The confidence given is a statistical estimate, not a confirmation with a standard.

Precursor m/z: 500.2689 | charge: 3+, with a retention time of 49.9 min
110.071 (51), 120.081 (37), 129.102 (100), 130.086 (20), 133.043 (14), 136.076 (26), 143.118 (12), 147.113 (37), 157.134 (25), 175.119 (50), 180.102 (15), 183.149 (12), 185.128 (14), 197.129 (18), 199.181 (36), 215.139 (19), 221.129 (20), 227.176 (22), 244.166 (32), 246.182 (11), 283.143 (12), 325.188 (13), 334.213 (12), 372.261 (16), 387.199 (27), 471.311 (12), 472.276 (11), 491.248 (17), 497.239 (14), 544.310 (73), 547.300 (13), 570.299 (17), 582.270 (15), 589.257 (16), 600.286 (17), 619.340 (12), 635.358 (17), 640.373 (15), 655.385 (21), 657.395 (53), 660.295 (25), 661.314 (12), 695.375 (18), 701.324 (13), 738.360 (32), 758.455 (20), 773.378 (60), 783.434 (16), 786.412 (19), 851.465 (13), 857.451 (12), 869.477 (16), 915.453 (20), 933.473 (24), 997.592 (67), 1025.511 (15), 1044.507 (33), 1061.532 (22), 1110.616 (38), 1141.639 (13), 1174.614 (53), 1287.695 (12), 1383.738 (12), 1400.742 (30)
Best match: NPLLQEM[Oxidation]LGDKPK
Probability correct: 99%
Not ruled out: n/a
Modified residues: oxidation on M7
Chemical formula: C65H111N17O21S
Calculated mass: 1497.7861 Da
Matched intensity: 38%
Bonds covered: 10 of 12
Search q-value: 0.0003
Observed mass: 1497.785 Da
Stretches of unproven order: N1-P2, G9-D10
Matched peaks:
129.10	y1-H2O
130.09	y1-NH3
147.11	y1
244.17	y2
325.19	b3
372.26	y3
544.31	y5
640.37	y6-NH3
657.40	y6
695.38	b6
786.41	y7-H2O
869.48	y8-CH4SO
933.47	y8
1044.51	y9-NH3
1061.53	y9
1110.62	y10-CH4SO
1174.61	y10
1287.70	y11

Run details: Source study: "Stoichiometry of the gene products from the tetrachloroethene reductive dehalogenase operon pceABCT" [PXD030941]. The proteins underwent trypsin digestion. The measurements were made on Orbitrap Exploris 480.